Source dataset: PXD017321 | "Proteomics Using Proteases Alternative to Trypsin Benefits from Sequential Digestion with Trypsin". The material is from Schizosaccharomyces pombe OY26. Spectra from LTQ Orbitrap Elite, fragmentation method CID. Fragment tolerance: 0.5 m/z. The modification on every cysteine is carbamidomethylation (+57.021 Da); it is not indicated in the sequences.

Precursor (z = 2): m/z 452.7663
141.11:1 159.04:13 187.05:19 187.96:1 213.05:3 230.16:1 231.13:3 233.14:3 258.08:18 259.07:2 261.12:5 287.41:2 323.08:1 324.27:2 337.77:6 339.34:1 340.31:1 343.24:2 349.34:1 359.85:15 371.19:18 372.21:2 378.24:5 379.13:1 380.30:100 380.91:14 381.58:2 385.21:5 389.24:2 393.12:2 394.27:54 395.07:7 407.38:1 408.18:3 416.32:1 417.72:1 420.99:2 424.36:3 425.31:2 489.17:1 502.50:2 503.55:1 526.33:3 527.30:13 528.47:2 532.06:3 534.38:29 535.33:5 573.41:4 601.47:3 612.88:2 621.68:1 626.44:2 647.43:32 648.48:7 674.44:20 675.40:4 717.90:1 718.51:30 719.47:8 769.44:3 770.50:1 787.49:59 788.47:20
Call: DAALRFIV (0.99)
Calculated monoisotopic mass: 903.5178 Da
Precursor error: +0.3 ppm
Matched intensity: 66%
Backbone bonds with an ion: 6 of 7
Protein: Fatty acid synthase subunit beta (fas1, Q9UUG0)
Residues: 1888-1895
Precursor neutral mass: 903.518 Da
Labelled peaks: a2 (159.04), b2 (187.05), y2 (231.13), b3 (258.08), a4 (343.24), y6++ (359.85), b4 (371.19), b4 isotope (372.21), y3 (378.24), y3 isotope (379.13), b7++ (394.27), b5 (527.30), b5 isotope (528.47), y4 (534.38), y4 isotope (535.33), y5 (647.43), y5 isotope (648.48), b6 (674.44), b6 isotope (675.40), y6 (718.51), y6 isotope (719.47), b7-H2O (769.44), b7 (787.49), b7 isotope (788.47)